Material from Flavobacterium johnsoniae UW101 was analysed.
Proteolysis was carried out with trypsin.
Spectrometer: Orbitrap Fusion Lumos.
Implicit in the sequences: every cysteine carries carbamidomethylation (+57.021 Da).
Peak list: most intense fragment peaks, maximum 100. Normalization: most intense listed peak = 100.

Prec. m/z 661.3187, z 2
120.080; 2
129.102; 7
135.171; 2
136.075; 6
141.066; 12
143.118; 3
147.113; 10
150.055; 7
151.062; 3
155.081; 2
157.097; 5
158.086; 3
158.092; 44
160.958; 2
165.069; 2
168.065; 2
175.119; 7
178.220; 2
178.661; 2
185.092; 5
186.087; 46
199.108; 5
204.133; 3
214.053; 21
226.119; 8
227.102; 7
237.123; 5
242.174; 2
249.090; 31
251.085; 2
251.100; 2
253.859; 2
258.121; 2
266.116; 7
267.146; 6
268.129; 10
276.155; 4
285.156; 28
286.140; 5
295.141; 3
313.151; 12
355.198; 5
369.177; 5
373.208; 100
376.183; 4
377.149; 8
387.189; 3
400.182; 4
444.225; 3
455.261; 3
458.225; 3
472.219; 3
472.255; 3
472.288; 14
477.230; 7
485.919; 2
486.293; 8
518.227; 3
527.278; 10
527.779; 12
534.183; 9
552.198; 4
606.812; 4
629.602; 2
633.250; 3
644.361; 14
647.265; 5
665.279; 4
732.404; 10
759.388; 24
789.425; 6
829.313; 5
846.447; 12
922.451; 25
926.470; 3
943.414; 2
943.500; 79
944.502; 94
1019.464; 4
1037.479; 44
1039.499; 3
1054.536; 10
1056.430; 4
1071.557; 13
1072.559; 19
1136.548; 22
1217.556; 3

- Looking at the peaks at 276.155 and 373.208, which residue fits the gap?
  Difference 97.053, in line with proline (P) (residue mass 97.053).

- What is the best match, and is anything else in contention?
  1. NAVDYN(deam)GTIPEK (prob. 99%)

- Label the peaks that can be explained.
  y1-H2O (129.10); imm. Y (136.08); y1 (147.11); a2 (158.09); b2 (186.09); int PE-CO (199.11); int PE (227.10); b3-H2O (267.15); b3-NH3 (268.13); y2 (276.16); b3 (285.16); int AVD (286.14); y3-H2O (355.20); y3 (373.21); int N(deam)GTI (387.19); b4 (400.18); y4 (486.29); y6 (644.36); y7 (759.39); y8 (922.45); y9-H2O (1019.46); y9 (1037.48); y10 (1136.55)

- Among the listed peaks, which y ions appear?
  y1, y2, y3, y4, y6, y7, y8, y9 and y10.